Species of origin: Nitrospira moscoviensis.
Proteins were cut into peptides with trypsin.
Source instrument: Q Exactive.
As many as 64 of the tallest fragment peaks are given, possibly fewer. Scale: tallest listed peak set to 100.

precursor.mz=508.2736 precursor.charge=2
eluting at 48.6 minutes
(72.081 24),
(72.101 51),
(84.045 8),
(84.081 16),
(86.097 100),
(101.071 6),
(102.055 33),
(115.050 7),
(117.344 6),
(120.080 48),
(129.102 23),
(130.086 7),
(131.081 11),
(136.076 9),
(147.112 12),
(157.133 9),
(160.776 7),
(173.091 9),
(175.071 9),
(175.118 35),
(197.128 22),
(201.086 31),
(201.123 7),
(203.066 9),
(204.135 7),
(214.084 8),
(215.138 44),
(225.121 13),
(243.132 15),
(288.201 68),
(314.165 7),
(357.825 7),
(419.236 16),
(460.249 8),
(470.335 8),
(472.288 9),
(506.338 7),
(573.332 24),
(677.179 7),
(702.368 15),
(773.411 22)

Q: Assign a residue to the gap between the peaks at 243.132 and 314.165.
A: The difference is 71.033, which corresponds to alanine (A), residue mass 71.037.

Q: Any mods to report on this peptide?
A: Nope.

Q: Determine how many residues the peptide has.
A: It contains 9 residues.

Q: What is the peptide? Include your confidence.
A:
#1 ELAEIGDLR 99%

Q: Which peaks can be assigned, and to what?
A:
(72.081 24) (?),
(72.101 51) (?),
(84.045 8) (imm E-18),
(84.081 16) (?),
(86.097 100) (imm L/I),
(101.071 6) (?),
(102.055 33) (a1),
(115.050 7) (?),
(117.344 6) (?),
(120.080 48) (?),
(129.102 23) (?),
(130.086 7) (?),
(131.081 11) (?),
(136.076 9) (?),
(147.112 12) (?),
(157.133 9) (?),
(160.776 7) (?),
(173.091 9) (int. AE-28),
(175.071 9) (?),
(175.118 35) (y1),
(197.128 22) (?),
(201.086 31) (int. AE),
(201.123 7) (?),
(203.066 9) (?),
(204.135 7) (?),
(214.084 8) (?),
(215.138 44) (a2),
(225.121 13) (b2-18),
(243.132 15) (b2),
(288.201 68) (y2),
(314.165 7) (b3),
(357.825 7) (?),
(419.236 16) (?),
(460.249 8) (y4),
(470.335 8) (?),
(472.288 9) (?),
(506.338 7) (?),
(573.332 24) (y5),
(677.179 7) (?),
(702.368 15) (y6),
(773.411 22) (y7)

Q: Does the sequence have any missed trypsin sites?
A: Zero.

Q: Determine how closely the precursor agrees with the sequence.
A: Expected m/z 508.2746; deviation -1.9 ppm.

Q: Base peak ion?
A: At m/z 86.097: imm L/I, corresponding to the immonium ion of leucine or isoleucine.

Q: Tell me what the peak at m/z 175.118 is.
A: m/z 175.118 is identified as y1, representing the last residue (R), charge 1+.